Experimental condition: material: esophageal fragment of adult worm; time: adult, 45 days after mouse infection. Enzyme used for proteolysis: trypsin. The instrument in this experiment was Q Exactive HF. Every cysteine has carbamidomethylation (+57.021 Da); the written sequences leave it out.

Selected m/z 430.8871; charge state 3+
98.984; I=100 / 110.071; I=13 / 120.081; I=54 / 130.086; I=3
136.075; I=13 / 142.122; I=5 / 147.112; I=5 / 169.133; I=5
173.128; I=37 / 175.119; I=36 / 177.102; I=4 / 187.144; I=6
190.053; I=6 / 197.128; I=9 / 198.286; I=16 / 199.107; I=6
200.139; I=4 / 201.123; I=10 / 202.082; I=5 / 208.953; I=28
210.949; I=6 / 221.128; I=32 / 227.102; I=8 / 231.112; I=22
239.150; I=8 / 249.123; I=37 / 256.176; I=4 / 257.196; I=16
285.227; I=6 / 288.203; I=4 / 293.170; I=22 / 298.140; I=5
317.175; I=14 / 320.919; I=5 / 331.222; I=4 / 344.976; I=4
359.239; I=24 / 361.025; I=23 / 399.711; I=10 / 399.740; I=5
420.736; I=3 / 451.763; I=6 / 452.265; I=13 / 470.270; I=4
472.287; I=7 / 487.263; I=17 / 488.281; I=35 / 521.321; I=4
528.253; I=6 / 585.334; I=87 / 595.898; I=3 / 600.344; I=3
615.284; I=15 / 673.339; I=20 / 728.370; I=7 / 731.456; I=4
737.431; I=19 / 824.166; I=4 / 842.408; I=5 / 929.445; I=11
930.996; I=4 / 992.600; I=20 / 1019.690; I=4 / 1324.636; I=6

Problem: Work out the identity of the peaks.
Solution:
y1: 175.119
y4: 528.253
y5: 615.284
y6: 728.370
y7: 842.408
y8: 929.445
b2: 249.123
b2-H2O: 231.112
a2: 221.128
immonium H: 110.071
immonium F: 120.081

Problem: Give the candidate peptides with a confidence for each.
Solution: TFLSNLSHTDR
Confidence in the match: 0.99
Lower-ranked matches: none close